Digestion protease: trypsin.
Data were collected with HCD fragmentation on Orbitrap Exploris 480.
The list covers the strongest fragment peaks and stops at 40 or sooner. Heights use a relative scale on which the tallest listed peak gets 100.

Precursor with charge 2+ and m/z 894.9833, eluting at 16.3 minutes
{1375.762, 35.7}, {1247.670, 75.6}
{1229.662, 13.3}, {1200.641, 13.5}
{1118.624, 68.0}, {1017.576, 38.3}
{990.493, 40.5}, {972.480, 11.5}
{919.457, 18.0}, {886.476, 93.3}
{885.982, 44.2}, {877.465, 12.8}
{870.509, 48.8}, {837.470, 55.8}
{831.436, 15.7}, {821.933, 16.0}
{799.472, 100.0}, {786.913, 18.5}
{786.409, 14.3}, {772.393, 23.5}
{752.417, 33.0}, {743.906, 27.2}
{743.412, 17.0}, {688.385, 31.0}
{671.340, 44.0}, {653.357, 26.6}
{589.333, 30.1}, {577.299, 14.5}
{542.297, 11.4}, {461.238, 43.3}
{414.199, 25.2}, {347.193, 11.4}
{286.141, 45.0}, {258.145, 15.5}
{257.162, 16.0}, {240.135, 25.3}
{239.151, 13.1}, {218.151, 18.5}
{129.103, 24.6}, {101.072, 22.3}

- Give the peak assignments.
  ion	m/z
y2	218.151
y3	347.193
y4	461.238
y5	589.333
y7	799.472
y8	870.509
y9	1017.576
y10	1118.624
y11	1247.670
y12	1375.762
y12(2+)	688.385
y13(2+)	752.417
y15(2+)	837.470
b3	286.141
b4	414.199
b5	542.297
b6	671.340
b7	772.393
b8	919.457
b9	990.493
b11	1200.641
b14(2+)	786.409
b15(2+)	821.933
y1-H2O	129.103
y11-H2O	1229.662
y13-H2O(2+)	743.412
y13-NH3(2+)	743.906
b9-H2O	972.480
a3	258.145
prec-H2O(2+)	885.982
prec-NH3(2+)	886.476
int QK	257.162
Q immonium	101.072
b14(2+) M+1	786.913

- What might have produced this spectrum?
  DGIQKETFAPIKNEAK
Estimated confidence: secure